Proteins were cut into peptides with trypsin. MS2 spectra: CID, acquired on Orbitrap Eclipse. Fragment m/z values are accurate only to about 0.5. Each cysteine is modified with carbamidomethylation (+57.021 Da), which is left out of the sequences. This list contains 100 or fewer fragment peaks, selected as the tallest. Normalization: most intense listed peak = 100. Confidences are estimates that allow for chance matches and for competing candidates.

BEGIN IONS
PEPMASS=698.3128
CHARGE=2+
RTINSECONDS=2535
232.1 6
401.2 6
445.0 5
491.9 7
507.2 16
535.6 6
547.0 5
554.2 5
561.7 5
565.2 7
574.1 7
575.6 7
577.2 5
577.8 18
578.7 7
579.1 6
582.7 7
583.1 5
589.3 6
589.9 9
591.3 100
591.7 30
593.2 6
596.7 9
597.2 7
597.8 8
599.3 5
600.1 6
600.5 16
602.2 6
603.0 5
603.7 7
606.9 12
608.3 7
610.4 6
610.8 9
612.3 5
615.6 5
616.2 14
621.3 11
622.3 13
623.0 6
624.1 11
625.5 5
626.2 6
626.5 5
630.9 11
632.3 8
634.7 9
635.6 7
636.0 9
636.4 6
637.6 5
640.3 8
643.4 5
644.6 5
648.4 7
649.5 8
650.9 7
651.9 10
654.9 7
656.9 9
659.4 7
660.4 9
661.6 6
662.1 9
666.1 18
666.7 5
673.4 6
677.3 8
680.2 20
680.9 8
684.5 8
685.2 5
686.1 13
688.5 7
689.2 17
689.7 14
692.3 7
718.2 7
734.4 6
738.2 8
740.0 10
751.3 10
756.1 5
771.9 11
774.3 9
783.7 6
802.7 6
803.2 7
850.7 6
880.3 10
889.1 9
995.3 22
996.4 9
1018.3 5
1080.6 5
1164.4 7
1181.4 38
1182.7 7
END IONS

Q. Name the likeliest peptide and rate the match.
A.
#1 TLWDEEDFQGR	very high, 99%

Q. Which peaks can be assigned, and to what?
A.
591.3,y(9)²⁺
1181.4,y(9)
995.3,y(8)
689.2,p-H2O²⁺
507.2,y(4)
622.3,y(5)
880.3,y(7)
751.3,y(6)
774.3,b(6)
996.4,y(8) iso1
401.2,b(3)
734.4,y(6)-NH3
232.1,y(2)
1018.3,b(8)-H2O

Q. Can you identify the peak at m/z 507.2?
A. m/z 507.2: y(4), the last 4 residues (FQGR), charge 1+.

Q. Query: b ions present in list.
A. b3 and b6.

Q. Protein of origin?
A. Beta-crystallin A2 (Cryba2, Q9JJV1), residues 15 to 25.

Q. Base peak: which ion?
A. Ion y(9)²⁺ is the peak at m/z 591.3: the last 9 residues (WDEEDFQGR), charge 2+.